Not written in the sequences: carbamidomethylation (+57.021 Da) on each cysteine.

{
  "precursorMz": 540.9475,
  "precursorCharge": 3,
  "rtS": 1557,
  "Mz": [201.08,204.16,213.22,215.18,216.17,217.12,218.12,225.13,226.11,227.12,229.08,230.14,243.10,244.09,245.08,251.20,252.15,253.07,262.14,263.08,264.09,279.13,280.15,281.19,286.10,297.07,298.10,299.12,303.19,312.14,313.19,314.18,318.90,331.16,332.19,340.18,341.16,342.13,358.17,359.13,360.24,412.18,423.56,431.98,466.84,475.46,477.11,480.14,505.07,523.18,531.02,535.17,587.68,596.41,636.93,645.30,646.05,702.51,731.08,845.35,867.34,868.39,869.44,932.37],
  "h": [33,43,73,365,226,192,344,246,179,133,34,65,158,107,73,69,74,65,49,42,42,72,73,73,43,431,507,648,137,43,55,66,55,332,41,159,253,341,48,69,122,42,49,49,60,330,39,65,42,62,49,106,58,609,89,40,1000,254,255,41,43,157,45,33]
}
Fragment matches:
mz,ion
312.14,y2 +HR
480.14,y4 +PA
431.98,y7++ +PER
475.46,y8++ +S
360.24,y9+++ +E
596.41,y10++ +L
646.05,y11++ +V
702.51,y12++ +I
731.08,y13++ +G
218.12,b2 +CG
331.16,b3 +I
636.93,y11-H2O++
313.19,b3-H2O
412.18,b4-H2O
303.19,a3
535.17,p-H2O+++
Ranked matches:
* CGIVLESPERPAHR (confident)
Mods: only the fixed ones | Formula: C68H113N23O21S | Theoretical neutral mass: 1619.8202 Da | Precursor error: +0.3 ppm | Bonds covered: 9 of 13 | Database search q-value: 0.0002 | Species: Bacillus subtilis | Precursor neutral mass: 1619.821 Da | Stretches of unproven order: P8-R10, P11-A12, H13-R14

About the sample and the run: Sample species: Bacillus subtilis subsp. subtilis NCIB 3610 = ATCC 6051 = DSM 10. Experimental condition: strain: NCIB 3610; material: pellicle biofilm cells; time: 32 h. Enzyme: trypsin. Precursors were fragmented using HCD. The fragment scans are low resolution (about ±0.5 m/z).